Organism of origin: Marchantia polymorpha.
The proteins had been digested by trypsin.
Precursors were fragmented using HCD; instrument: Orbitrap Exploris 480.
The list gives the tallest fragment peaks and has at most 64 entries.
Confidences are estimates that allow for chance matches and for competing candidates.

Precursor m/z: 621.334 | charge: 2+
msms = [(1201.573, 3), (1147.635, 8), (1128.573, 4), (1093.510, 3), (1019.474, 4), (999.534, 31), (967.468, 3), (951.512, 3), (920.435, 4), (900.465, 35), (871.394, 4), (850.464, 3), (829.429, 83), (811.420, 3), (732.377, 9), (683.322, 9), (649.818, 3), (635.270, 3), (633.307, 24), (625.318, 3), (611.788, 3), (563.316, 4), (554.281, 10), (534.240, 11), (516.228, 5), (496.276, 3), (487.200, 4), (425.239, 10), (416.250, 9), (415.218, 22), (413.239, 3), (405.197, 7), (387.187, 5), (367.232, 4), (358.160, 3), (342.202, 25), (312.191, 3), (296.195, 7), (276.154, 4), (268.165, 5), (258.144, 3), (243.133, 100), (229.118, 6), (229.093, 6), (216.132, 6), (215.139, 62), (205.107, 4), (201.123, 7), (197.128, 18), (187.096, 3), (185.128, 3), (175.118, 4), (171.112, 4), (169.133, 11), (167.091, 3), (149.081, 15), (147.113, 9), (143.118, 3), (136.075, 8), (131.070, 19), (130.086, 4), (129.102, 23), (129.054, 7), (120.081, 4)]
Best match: LEVAPVVEEEK [almost certain]
Calculated monoisotopic mass: 1240.6551 Da; Share of listed intensity explained: 79%; Bonds covered: 10 of 10; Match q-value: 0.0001; From protein: Biotin carboxyl carrier protein of acetyl-CoA carboxylase (AXG93_3932s1090, A0A176VKB0); Protein's organism: Marchantia polymorpha; Residues the ladder does not order: none
Peak identities:
ion	m/z
y1-18	129.10
y1-17	130.09
internal-VA-28	143.12
y1	147.11
internal-PV-28	169.13
internal-VA	171.11
internal-PV	197.13
internal-EV-28	201.12
a2	215.14
internal-EV	229.12
b2	243.13
y2-18	258.14
internal-VAP	268.17
y2	276.15
internal-PVV	296.20
b3	342.20
internal-VEE	358.16
internal-VAPV	367.23
y3-18	387.19
y3	405.20
b4	413.24
y7^2+	415.22
internal-PVVE	425.24
internal-VEEE	487.20
y4-18	516.23
y4	534.24
internal-PVVEE	554.28
y5	633.31
internal-PVVEEE	683.32
y6	732.38
y7-18	811.42
y7	829.43
y8	900.47
y9	999.53
y10	1128.57